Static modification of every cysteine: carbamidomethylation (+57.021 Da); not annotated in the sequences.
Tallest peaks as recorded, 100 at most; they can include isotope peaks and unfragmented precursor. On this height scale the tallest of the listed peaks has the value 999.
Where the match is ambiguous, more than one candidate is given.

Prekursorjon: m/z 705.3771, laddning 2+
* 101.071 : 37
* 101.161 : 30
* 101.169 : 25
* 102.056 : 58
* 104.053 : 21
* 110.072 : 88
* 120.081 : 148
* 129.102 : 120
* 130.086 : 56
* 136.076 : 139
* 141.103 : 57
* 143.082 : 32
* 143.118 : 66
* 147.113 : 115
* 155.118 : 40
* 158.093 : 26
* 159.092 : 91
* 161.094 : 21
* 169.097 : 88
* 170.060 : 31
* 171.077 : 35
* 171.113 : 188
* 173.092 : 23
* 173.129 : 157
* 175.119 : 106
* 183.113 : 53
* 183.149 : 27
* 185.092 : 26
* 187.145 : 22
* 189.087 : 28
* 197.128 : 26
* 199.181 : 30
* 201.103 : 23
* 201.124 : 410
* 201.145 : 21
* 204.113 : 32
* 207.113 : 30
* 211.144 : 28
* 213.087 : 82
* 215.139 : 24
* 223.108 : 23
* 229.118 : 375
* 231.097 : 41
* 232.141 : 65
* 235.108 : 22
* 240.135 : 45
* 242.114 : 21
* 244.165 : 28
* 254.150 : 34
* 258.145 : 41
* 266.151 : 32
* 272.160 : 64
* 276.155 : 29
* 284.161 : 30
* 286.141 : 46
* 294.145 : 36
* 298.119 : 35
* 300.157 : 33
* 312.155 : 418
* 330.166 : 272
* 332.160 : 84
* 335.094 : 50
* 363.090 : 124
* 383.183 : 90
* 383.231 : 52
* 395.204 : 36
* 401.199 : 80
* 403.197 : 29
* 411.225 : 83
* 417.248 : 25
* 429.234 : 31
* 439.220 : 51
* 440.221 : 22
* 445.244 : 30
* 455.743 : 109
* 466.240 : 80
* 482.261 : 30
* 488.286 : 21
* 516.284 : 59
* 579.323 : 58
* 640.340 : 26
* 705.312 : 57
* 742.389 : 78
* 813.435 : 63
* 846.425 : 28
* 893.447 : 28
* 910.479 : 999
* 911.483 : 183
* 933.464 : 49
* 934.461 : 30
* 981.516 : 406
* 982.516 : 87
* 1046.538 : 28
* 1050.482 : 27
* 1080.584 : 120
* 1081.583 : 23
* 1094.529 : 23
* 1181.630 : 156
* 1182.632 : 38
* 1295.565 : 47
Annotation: 175.119: y1 +R | 232.141: y2 +G | 395.204: y3 +Y | 466.240: y4 +A | 579.323: y5 +I | 742.389: y6 +Y | 910.479: y8 +PA | 455.743: y8²⁺ | 981.516: y9 +A | 1080.584: y10 +V | 1181.630: y11 +T | 229.118: b2 +VE | 330.166: b3 +T | 429.234: b4 +V | 158.093: y1-NH3 | 893.447: y8-NH3 | 312.155: b3-H2O | 411.225: b4-H2O | 482.261: b5-H2O | 201.124: a2 | 141.103: internal AP-CO | 143.118: internal VA-CO | 169.097: internal AP | 171.113: internal VA | 207.113: internal AY-CO | 213.087: internal ET-H2O | 231.097: internal ET | 235.108: internal AY | 240.135: internal APA | 254.150: internal TVA-H2O | 272.160: internal TVA | 332.160: internal PAY | 403.197: internal APAY | 445.244: internal PAYI | 516.284: internal PAYIA | 102.056: imm(E) | 136.076: imm(Y) | 911.483: y8+i | 982.516: y9+i | 1081.583: y10+i | 1182.632: y11+i
Proposed sequence: VETVAPAYIAYGR (high)
PTMs: none | Theoretical neutral mass: 1408.7351 Da | Bond coverage: 10 of 12 | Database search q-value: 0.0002 | Protein match: K Homology domain-containing protein (CELE_E02D9.1, Q8MXD9) | Protein positions: 204-216 | Measured neutral mass: 1408.740 Da

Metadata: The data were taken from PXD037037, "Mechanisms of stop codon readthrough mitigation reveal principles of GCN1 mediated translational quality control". The study covers Caenorhabditis elegans and Homo sapiens. Digestion of the proteins employed trypsin. The fragmentation method was HCD, and the measurements were made on Q Exactive HF.